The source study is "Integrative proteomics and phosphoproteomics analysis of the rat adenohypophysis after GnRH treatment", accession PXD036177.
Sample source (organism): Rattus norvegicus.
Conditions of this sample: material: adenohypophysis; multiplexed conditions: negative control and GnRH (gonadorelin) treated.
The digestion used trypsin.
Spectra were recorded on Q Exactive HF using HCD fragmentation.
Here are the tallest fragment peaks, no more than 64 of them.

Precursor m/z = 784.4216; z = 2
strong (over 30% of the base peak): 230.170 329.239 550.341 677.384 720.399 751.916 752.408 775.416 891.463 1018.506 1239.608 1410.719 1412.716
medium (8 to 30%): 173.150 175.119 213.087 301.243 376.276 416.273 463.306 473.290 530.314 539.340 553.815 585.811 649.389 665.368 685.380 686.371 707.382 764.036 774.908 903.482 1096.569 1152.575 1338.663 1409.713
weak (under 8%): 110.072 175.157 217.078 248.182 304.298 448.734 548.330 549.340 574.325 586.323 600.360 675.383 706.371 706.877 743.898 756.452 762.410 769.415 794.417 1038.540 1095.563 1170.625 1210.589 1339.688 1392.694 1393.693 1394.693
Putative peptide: [TMT6plex]-VSGGFPEDSSK[TMT6plex], very high
Chemical formula: C63[13C]8H112N14[15N]2O23 | Theoretical neutral mass: 1566.8295 Da | Precursor error: -0.6 ppm | Share of listed intensity explained: 52% | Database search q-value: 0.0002 | Protein match: Syntaxin-7 (Stx7, O70257) | Position in protein: 128-138 | Protein's organism: Rattus norvegicus | Measured neutral mass: 1566.829 Da | Order not fixed by the main ion series: none
Labelled peaks: 230.170: tag ion, 301.243: a1, 329.239: b1, 376.276: y1, 416.273: b2, 463.306: y2, 473.290: b3, 530.314: b4, 550.341: y3, 649.389: a5, 665.368: y4, 677.384: b5, 775.416: parent-H2O^2, 794.417: y5, 891.463: y6, 903.482: b7, 1018.506: b8, 1038.540: y7, 1095.563: y8, 1096.569: y8 isotope, 1152.575: y9, 1239.608: y10